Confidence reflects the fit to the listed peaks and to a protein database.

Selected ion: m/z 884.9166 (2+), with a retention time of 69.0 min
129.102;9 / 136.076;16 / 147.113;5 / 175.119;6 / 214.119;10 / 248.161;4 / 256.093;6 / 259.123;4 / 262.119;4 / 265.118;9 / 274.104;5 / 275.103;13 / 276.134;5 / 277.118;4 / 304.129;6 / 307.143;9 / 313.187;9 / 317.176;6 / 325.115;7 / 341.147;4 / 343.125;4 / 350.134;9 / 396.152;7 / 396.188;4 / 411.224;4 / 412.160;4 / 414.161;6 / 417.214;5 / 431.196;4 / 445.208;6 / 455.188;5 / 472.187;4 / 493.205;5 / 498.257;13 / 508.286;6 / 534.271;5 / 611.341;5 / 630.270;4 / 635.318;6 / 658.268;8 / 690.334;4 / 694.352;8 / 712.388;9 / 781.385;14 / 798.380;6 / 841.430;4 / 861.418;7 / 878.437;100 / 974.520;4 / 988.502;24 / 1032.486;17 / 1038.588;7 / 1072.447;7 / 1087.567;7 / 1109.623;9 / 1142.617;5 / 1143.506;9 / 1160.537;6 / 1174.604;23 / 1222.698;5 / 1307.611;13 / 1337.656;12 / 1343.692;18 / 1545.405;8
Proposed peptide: DGTSAYSVFETLSYTK (99%)
Mods: none
Intensity explained: 27%
From protein: DNA mismatch repair protein MutS (mutS, A0A0B7GVD8)
Location: 294-309
Order taken from the database: D1-T3, S4-A5
Fragment assignments: 147.113 [y1] | 248.161 [y2] | 411.224 [y3] | 498.257 [y4] | 611.341 [y5] | 712.388 [y6] | 841.430 [y7] | 988.502 [y8] | 1087.567 [y9] | 1174.604 [y10] | 1337.656 [y11] | 274.104 [b3] | 129.102 [y1-H2O] | 256.093 [b3-H2O] | 343.125 [b4-H2O] | 414.161 [b5-H2O] | 136.076 [immonium Y]
Further peaks fit a co-eluting peptide: EYGLFQFSYTNLC[Carbamidomethyl]K, charge 2, m/z 885.42; its peaks: 307.143 [y2] | 350.134 [b3] | 534.271 [y4] | 635.318 [y5] | 798.380 [y6] | 1032.486 [y8] | 1160.537 [y9] | 1307.611 [y10]

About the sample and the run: Experimental condition: organism: Treponema phagedenis; material: cell pellet. For digestion, trypsin was used. The peptides were measured on Q Exactive.